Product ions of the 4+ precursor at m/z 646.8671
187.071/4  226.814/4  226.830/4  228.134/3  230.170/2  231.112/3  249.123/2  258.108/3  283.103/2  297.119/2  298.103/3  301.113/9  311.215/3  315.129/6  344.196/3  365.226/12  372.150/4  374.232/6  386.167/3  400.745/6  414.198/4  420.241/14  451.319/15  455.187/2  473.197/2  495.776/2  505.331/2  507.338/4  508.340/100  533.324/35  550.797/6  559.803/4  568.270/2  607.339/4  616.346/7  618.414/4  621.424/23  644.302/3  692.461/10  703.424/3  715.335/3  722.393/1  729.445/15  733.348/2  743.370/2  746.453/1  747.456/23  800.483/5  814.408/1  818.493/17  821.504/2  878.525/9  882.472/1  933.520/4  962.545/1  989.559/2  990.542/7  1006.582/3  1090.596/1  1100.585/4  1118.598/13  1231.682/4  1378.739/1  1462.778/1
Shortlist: {"[+304.2071]-DLLTAN[+0.9840]GQIFTVQGEAIGK[+304.2071]": "99%"}
Mods: a TMTpro tag on the N-terminus, deamidation on N6 and a TMTpro tag on K19 | Elemental formula: C103[13C]14H192N24[15N]4O36 | Intensity explained: 79% | Bonds covered: 16 of 18 | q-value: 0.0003 | Protein: Malate dehydrogenase (mdh, P61973) | Protein's organism: Bdellovibrio bacteriovorus | Observed mass: 2583.439 Da
Fragment matches: 508.340 y2 | 533.324 b2 | 747.456 b4 | 621.424 y3 | 818.493 b5 | 451.319 y1 | 729.445 b4-H2O | 420.241 b1 | 1118.598 b8 | 692.461 y4 | 878.525 y6 | 301.113 internal N[+0.9840]GQ | 990.542 b7 | 315.129 internal QGE | 800.483 b5-H2O | 187.071 internal AN[+0.9840] | 1231.682 b9 | 933.520 b6 | 372.150 internal AN[+0.9840]GQ | 618.414 a3 | 1100.585 b8-H2O | 414.198 internal N[+0.9840]GQI | 258.108 internal GEA | 1006.582 y7 | 231.112 internal FT-H2O | 311.215 y3++ | 386.167 internal QGEA | 228.134 internal VQ | 505.331 a2 | 297.119 internal QGE-H2O | 249.123 internal FT | 989.559 y7-NH3 | 821.504 y5 | 1378.739 b10 | 1462.778 b11-NH3 | 962.545 a7

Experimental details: The peptides come from proteins digested with trypsin. For these measurements the instrument was Orbitrap Fusion Lumos.